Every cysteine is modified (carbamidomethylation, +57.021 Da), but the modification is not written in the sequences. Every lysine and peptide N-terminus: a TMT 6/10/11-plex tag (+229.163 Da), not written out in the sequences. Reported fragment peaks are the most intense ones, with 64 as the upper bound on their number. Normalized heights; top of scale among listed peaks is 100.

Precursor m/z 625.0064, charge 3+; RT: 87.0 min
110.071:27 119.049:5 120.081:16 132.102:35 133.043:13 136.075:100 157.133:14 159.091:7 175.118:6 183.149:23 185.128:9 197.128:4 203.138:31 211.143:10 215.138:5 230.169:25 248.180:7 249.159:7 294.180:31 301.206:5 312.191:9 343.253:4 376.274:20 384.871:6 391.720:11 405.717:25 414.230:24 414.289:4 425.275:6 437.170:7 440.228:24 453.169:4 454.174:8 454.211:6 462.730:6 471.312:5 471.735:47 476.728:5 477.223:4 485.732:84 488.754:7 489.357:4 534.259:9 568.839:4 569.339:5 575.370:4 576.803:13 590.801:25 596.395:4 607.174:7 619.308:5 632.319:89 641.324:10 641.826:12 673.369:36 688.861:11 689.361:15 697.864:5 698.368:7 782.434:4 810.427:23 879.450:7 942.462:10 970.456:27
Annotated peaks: imm Y 136.08; b10-H2O++ 632.32; b7++ 485.73; b5 673.37; y1 132.10; int PIT-H2O 294.18; y2 203.14; b7 970.46; imm H 110.07; b9++ 590.80; b6++ 405.72; tag ion 230.17; int PI-CO 183.15; b6 810.43; b11-H2O++ isotope 689.36; imm C(cam) 133.04; b10++ isotope 641.83; b11-H2O++ 688.86; int PI 211.14; b10++ 641.32; a7 942.46; y2-H2O 185.13; b8++ 534.26; int PIT 312.19; b11++ isotope 698.37; int PITL 425.28; b7-H2O++ 476.73; b11++ 697.86; b1 301.21; b3 471.31; int IT 215.14; int IT-H2O 197.13; b2 414.29; a6 782.43
Top candidate: ALGSDHCPITLYLAL
How sure: near certain, 99%
Mods: only the fixed ones | Precursor mass error: -2.4 ppm | Intensity explained: 72% | Backbone bonds with an ion: 12 of 14 | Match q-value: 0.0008 | Taxon: Mus musculus | Order not fixed by the main ion series: S4-D5, Y12-L13

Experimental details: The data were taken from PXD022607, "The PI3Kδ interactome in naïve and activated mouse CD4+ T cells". The sample was prepared from Mus musculus. Sample details: material: CD4+ T cell blasts; extract: streptavidin affinity purification; mixed: p110δ-AviTag vs control pull-down, unstimulated vs TCR-stimulated. The protease here was trypsin. Instrument used: Q Exactive Plus. Fragmentation used: HCD.